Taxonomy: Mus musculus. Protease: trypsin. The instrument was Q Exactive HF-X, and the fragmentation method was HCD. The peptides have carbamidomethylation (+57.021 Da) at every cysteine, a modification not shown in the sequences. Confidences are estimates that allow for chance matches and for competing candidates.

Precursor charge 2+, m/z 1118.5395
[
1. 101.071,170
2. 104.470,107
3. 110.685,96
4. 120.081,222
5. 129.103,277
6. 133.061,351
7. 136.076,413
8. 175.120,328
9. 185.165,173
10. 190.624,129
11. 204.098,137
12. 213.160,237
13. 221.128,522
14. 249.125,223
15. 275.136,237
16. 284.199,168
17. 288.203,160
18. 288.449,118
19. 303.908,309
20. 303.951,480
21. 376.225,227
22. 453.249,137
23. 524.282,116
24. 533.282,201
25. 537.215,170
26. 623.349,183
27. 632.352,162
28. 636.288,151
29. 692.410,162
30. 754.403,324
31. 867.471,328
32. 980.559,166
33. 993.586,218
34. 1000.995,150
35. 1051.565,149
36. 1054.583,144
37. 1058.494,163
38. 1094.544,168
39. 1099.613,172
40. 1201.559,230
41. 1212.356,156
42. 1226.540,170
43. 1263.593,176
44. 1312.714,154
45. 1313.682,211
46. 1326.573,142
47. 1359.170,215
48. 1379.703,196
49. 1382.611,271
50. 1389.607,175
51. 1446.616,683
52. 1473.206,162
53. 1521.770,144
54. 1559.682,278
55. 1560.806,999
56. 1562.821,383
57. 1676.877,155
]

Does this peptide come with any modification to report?
Yes, the following: oxidation on M14.

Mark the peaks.
175.12 y1; 288.20 y2; 533.28 y4; 1226.54 y10; 1389.61 y11; 1446.62 y12; 1559.68 y13; 213.16 b2; 376.23 b3; 185.17 a2; 284.20 GLL internal; 136.08 Y immonium

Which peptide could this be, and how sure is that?
LVYMGLLGYCTGLM[+15.9949]DNMLR, probability 95%